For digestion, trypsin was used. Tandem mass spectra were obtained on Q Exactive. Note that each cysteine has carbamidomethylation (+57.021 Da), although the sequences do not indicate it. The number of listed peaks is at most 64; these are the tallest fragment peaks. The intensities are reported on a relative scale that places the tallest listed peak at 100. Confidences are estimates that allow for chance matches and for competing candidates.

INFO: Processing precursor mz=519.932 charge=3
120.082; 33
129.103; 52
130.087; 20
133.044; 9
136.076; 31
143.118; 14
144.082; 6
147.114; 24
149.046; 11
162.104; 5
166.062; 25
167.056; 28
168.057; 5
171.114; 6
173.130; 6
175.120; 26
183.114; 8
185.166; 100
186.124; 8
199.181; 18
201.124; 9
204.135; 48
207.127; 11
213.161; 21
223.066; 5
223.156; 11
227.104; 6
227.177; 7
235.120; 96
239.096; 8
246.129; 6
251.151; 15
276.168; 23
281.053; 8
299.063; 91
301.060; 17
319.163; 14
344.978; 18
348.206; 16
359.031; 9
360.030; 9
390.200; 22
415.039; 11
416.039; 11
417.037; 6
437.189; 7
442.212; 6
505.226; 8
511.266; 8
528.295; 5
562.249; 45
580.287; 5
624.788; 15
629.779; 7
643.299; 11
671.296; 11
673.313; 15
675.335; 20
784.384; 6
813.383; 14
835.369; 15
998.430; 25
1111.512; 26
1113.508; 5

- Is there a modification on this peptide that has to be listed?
  Yes. Modification entry: deamidation on N12.

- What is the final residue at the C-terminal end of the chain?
  The residue is lysine (K).

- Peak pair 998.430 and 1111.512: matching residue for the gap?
  The gap equals 113.082 and corresponds to leucine or isoleucine (L/I), which has a residue mass of 113.084.

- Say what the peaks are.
  185.166 -> a_2 | 129.103 -> y_1-H2O | 204.135 -> y_2 | 562.249 -> y_6 | 136.076 -> Imm-Y | 1111.512 -> y_10 | 998.430 -> y_9 | 147.114 -> y_1 | 390.200 -> y_4 | 213.161 -> b_2 | 675.335 -> y_7 | 130.087 -> y_1-NH3 | 348.206 -> internal PHL | 624.788 -> y_11^2 | 673.313 -> y_12^2 | 835.369 -> y_8 | 319.163 -> y_3 | 671.296 -> internal PHLYC | 133.044 -> Imm-C(cam) | 505.226 -> y_5 | 511.266 -> internal PHLY | 186.124 -> y_2-H2O | 437.189 -> internal LYC | 784.384 -> internal PHLYCI

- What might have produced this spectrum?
  LVPHLYCIGDAN[Deamidated]GK
Assignment confidence: high